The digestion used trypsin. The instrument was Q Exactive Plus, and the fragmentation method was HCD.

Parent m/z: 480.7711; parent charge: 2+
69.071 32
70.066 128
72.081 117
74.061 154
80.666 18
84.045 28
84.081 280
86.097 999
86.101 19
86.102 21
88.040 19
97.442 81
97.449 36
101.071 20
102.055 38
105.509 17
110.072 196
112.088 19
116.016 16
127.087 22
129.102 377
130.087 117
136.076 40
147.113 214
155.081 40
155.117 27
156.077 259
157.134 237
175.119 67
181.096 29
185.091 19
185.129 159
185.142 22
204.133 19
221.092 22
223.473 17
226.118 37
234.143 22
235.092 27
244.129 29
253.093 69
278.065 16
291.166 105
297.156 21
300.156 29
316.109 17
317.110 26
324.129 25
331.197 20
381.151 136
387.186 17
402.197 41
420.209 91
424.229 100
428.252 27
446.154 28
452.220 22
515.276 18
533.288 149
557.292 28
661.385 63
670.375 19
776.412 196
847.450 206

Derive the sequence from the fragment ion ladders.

With m/z 480.7711 and charge 2+, the precursor has a neutral mass of 959.528 Da.

y ladder as read from the C-terminus, with water plus a proton (19.018) as the base:
y1 147.113: +128.095 = K
y2 204.133: +57.020 = G
y3 291.166: +87.033 = S
y4 420.209: +129.043 = E
y5 533.288: +113.079 = L/I
y6 661.385: +128.097 = K
y7 776.412: +115.027 = D
y8 847.450: +71.038 = A
Mass difference, last y ion to MH+: 113.08 = L/I

b ladder as read from the N-terminus, with a proton (1.007) as the base:
b2 185.129: +184.122 = a gap (could be A + L/I, in either order)
b3 300.156: +115.027 = D
b4 428.252: +128.096 = K
b6 670.375: +242.123 = a gap (could be E + L/I, or K + N, in either order)
From the end of the b ladder to the whole peptide (MH+, less water): 272.15 = a gap (residues unknown)

Answer: the peptide is IADKIESGK, with calculated mass 959.529 Da. The ladders do not distinguish L from I.

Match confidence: 99%
Peak assignments:
147.113  y1
204.133  y2
291.166  y3
420.209  y4
533.288  y5
661.385  y6
331.197  y6(2+)
776.412  y7
847.450  y8
424.229  y8(2+)
185.129  b2
300.156  b3
428.252  b4
670.375  b6
129.102  y1-H2O
130.087  y1-NH3
402.197  y4-H2O
515.276  y5-H2O
157.134  a2
244.129  internal DK
387.186  internal IESG
84.045  E-H2O immonium
84.081  K-NH3 immonium
86.097  L/I immonium
88.040  D immonium
102.055  E immonium